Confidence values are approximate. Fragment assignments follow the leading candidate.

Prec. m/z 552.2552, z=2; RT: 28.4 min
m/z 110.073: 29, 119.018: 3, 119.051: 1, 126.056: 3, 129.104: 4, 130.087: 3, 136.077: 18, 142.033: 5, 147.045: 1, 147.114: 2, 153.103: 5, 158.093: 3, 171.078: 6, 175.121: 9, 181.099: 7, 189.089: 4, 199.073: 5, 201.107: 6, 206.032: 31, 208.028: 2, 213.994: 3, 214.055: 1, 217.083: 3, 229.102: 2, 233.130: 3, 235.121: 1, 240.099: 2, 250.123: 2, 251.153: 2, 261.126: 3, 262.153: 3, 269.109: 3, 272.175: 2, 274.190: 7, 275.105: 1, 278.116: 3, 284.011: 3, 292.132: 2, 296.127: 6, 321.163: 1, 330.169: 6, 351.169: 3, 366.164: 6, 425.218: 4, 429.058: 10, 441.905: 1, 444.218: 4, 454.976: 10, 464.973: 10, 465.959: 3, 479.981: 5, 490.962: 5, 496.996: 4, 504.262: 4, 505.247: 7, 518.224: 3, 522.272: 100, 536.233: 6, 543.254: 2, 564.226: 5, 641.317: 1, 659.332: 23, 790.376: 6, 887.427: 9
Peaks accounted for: 175.12 = y(1), 262.15 = y(2), 425.22 = y(3), 522.27 = y(4), 659.33 = y(5), 330.17 = y(5)++, 790.38 = y(6), 887.43 = y(7), 444.22 = y(7)++, 217.08 = b(2), 158.09 = y(1)-NH3, 504.26 = y(4)-H2O, 505.25 = y(4)-NH3, 641.32 = y(5)-H2O, 321.16 = y(5)-H2O++, 199.07 = b(2)-H2O, 296.13 = b(3)-H2O, 564.23 = b(5)-H2O, 189.09 = a(2), 543.25 = parent-H2O++, 201.11 = internal PM-CO, 229.10 = internal PM, 233.13 = internal PY-CO, 235.12 = internal HP, 261.13 = internal PY, 269.11 = internal MH, 366.16 = internal PMH, 110.07 = H immonium, 136.08 = Y immonium
Best match: ESPMHPYSR (99%)
PTMs: none; Calculated mass: 1102.4866 Da; Bond coverage: 7 of 8; Species: Homo sapiens; Neutral mass: 1102.496 Da; Residues whose order the peaks leave open: E1-S2

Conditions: The sample was obtained from Homo sapiens. Fragment ions were generated by HCD.